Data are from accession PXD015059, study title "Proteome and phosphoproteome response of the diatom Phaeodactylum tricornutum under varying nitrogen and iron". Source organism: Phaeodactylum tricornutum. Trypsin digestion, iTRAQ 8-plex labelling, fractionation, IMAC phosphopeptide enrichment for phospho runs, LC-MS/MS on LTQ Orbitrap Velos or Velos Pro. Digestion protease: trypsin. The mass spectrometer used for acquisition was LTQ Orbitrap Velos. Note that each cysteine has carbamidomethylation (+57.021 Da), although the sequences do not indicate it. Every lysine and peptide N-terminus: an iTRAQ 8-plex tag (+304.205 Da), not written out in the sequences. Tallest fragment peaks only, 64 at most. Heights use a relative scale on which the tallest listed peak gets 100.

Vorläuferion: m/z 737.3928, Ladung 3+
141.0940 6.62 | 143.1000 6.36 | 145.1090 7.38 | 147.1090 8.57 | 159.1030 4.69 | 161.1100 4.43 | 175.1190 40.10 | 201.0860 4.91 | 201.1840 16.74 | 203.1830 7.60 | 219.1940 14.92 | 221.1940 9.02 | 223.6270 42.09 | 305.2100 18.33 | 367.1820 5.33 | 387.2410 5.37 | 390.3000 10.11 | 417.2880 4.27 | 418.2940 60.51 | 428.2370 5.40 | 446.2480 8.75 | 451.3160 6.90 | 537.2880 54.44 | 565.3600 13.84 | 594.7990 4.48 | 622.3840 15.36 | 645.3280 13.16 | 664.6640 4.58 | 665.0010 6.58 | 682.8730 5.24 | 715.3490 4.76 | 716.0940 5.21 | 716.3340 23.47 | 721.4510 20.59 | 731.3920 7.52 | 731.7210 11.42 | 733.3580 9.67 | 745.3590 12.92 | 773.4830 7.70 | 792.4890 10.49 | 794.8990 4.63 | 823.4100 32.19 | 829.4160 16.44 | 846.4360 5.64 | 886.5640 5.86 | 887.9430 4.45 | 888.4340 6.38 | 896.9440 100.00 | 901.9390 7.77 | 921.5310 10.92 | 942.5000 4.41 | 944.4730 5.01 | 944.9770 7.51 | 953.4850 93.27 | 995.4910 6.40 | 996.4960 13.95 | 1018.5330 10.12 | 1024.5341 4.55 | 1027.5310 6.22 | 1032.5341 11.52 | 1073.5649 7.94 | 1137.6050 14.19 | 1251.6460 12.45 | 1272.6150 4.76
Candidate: IFGVAETDNLIATDRDR
ID confidence: secure, 99%
Calculated mass: 2209.1646 Da | Bonds covered: 13 of 16 | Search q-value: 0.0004 | Measured neutral mass: 2209.157 Da
Matched peaks: 896.9440 y16^2 | 418.2940 b1 | 537.2880 y9^2 | 223.6270 y3^2 | 175.1190 y1 | 823.4100 y15^2 | 716.3340 y6-17 | 721.4510 b4 | 305.2100 cleaved tag | 829.4160 y7-17 | 622.3840 b3 | 1137.6050 b8 | 565.3600 b2 | 645.3280 y11^2 | 745.3590 y13^2 | 1251.6460 b9 | 731.7210 p-17^3 | 921.5310 b6 | 792.4890 b5 | 1018.5330 b16^2 | 390.3000 a1 | 733.3580 y6 | 446.2480 y3 | 1073.5649 y9 | 731.3920 p-18^3 | 888.4340 y16-17^2 | 846.4360 y7 | 428.2370 y3-18 | 367.1820 y6^2 | 201.0860 internal AE | 715.3490 y6-18 | 1272.6150 y11-17 | 794.8990 y14^2 | 594.7990 y10^2 | 887.9430 y16-18^2 | 942.5000 y8-17